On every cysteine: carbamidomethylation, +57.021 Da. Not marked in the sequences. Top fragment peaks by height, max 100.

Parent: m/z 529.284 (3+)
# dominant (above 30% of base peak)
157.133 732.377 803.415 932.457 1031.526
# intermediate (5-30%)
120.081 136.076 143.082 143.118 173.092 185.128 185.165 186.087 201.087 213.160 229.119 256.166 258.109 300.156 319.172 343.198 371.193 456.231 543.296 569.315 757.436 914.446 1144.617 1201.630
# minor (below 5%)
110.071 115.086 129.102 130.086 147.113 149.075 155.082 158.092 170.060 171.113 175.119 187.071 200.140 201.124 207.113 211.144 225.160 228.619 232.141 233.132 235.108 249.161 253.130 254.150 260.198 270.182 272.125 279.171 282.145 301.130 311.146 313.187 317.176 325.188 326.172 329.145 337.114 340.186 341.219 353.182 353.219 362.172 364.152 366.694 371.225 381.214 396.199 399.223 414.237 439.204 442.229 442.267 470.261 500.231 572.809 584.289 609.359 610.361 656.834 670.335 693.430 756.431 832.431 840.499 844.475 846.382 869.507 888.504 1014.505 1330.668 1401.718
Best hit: IAAEGLVEAYIHSGR
Posterior probability: 0.99
Calculated mass: 1584.8260 Da
Intensity explained: 81%
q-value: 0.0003
Residues whose order the peaks leave open: I1-A2
Peak identities: {"y1": 175.119, "y2": 232.141, "y3": 319.172, "y4": 456.231, "y4(2+)": 228.619, "y5": 569.315, "y6": 732.377, "y6(2+)": 366.694, "y7": 803.415, "y8": 932.457, "y9": 1031.526, "y10": 1144.617, "y10(2+)": 572.809, "y11": 1201.630, "y12": 1330.668, "y13": 1401.718, "b2": 185.128, "b3": 256.166, "b5": 442.229, "y1-NH3": 158.092, "y4-NH3": 439.204, "y8-H2O": 914.446, "y9-NH3": 1014.505, "y12-H2O(2+)": 656.834, "a2": 157.133, "a5": 414.237, "int AA-CO": 115.086, "int AA": 143.082, "int GL-CO": 143.118, "int GL": 171.113, "int AE-CO": 173.092, "int LV-CO": 185.165, "int EG": 187.071, "int AE": 201.087, "int VE-CO": 201.124, "int AY-CO": 207.113, "int LV": 213.160, "int VE": 229.119, "int AY": 235.108, "int AEG": 258.109, "int GLV": 270.182, "int AAE": 272.125, "int EGL-H2O": 282.145, "int EGL": 300.156, "int AAEG": 329.145, "int EAY": 364.152, "int AEGL": 371.193, "int EGLV": 399.223, "Imm-H": 110.071, "Imm-Y": 136.076}

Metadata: For digestion, trypsin was used. Instrument = Orbitrap Exploris 480.